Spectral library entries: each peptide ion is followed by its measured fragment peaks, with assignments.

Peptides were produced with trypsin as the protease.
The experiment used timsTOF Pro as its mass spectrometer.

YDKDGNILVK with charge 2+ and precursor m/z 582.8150
(244.172,148),
(287.101,132),
(298.063,145),
(324.110,193),
(330.163,104),
(354.182,145),
(357.209,140),
(359.174,148),
(359.269,163) <y3+>,
(363.188,115),
(370.258,125),
(371.244,173),
(372.184,191),
(398.163,150),
(401.184,135),
(436.218,102),
(443.764,104) <y8++>,
(469.779,104),
(472.349,112) <y4+>,
(485.204,109),
(489.221,135),
(492.282,109) <y9-H2O++>,
(496.263,140),
(497.309,104),
(497.712,163),
(499.255,109),
(500.277,265),
(500.301,140),
(511.263,97),
(516.286,145),
(523.256,150),
(525.270,153),
(528.270,519),
(529.251,145),
(530.212,115),
(539.258,107),
(547.292,165),
(551.242,165),
(561.230,132) <b5-H2O+>,
(563.241,112),
(565.162,102),
(565.192,153),
(572.278,99),
(574.304,137) <precursor-NH3++>,
(577.228,104),
(580.247,107),
(587.399,112),
(608.275,209),
(609.244,112),
(612.341,135),
(614.375,163),
(623.345,191),
(624.337,163),
(626.274,137),
(627.319,102),
(641.355,333),
(643.302,853),
(643.408,562) <y6+>,
(650.279,140),
(659.248,97),
(660.333,142),
(669.212,120),
(673.228,112),
(676.253,521) <b6-NH3+>,
(683.244,127),
(684.303,115),
(691.230,142),
(693.280,1000) <b6+>,
(693.303,160),
(699.309,122),
(704.270,160),
(706.386,99),
(709.223,132),
(714.372,109),
(720.366,132),
(721.256,107),
(729.414,132),
(740.426,160) <y7-H2O+>,
(742.369,125),
(742.493,99),
(750.420,204),
(755.437,127),
(758.437,850) <y7+>,
(758.466,112),
(762.344,186),
(771.324,193),
(778.371,107) <a7+>,
(789.342,232) <b7-NH3+>,
(789.364,117),
(793.354,107),
(806.361,834) <b7+>,
(806.411,104),
(809.370,109),
(821.330,102),
(855.453,193),
(875.429,206),
(886.545,685) <y8+>,
(902.425,104) <b8-NH3+>,
(1001.561,112) <y9+>,
(1002.556,145)
Confidence: 0.99

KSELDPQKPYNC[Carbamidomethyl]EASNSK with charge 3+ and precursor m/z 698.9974
(225.119,16),
(239.148,20),
(258.161,14),
(337.182,15),
(354.212,69),
(355.158,12),
(358.157,23),
(372.210,19),
(382.174,14),
(390.194,13),
(404.120,16),
(442.196,27),
(445.188,12),
(458.259,25) <b4+>,
(469.238,13),
(483.997,13),
(498.231,19),
(498.276,21),
(504.246,15),
(506.265,19) <y5+>,
(507.241,17),
(515.626,20),
(536.199,12),
(556.264,12) <b5-NH3+>,
(567.749,13),
(573.287,167) <b5+>,
(580.313,39),
(585.251,17) <y10++>,
(586.242,47),
(591.028,23),
(594.933,23),
(602.318,17),
(603.320,20),
(605.285,13),
(627.629,14),
(633.252,17),
(635.300,17) <y6+>,
(635.820,13),
(651.292,13),
(662.987,13),
(664.168,18),
(670.342,11) <b6+>,
(679.898,21),
(685.787,25),
(686.984,16),
(694.338,18),
(695.328,21),
(701.017,12),
(701.341,14),
(708.237,12),
(713.831,15),
(714.826,20),
(719.473,12),
(729.350,14),
(744.818,33),
(752.346,12),
(759.340,17),
(761.848,17) <y13++>,
(763.396,12),
(769.347,15),
(772.853,15),
(777.365,23),
(783.360,17),
(783.762,15),
(795.329,18) <y7+>,
(796.318,20),
(798.391,21) <b7+>,
(799.397,44),
(808.879,16),
(810.050,18),
(811.843,13),
(815.391,12),
(828.325,11),
(830.885,14) <b14++>,
(872.375,13),
(882.907,14),
(892.438,15),
(910.368,42),
(923.893,13),
(926.485,34) <b8+>,
(928.493,17),
(939.368,14),
(940.448,34),
(941.933,15),
(983.779,19),
(983.940,133) <y17++>,
(989.442,12),
(1067.519,13),
(1169.503,12) <y10+>,
(1170.475,86),
(1298.581,19),
(1523.676,205),
(1523.685,19),
(1637.709,69) <y14+>,
(1651.774,69),
(1862.806,94) <y16-NH3+>,
(1949.844,61) <y17-NH3+>,
(1968.861,89),
(2076.941,273),
(2094.956,1000)
Confidence: 0.99